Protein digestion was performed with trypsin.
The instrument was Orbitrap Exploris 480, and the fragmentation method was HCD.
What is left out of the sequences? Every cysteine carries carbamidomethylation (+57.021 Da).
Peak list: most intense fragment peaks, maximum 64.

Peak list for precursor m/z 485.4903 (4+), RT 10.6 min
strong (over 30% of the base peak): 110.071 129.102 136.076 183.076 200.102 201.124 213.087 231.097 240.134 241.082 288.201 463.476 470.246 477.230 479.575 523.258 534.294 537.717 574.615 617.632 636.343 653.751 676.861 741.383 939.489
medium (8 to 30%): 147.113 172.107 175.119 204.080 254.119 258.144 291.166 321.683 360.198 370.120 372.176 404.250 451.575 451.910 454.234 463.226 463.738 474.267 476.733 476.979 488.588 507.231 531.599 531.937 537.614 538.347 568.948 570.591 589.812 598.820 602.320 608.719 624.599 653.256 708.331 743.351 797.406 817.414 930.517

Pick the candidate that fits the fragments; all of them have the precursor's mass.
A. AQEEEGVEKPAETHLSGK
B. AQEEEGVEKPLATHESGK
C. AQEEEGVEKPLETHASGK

Option A, AQEEEGVEKPAETHLSGK.

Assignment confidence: 0.99
Annotation: y1 (147.113); y3 (291.166); y4 (404.250); y6(2+) (321.683); y9 (939.489); y9(2+) (470.246); y10(2+) (534.294); y11(2+) (598.820); y13(2+) (676.861); y13(3+) (451.575); y14(2+) (741.383); y15(3+) (537.614); b2 (200.102); y1-18 (129.102); y11-18(2+) (589.812); b2-17 (183.076); a2 (172.107); internal LSG-18 (240.134); internal LSG (258.144); imm(H) (110.071); y13(3+)+i (451.910)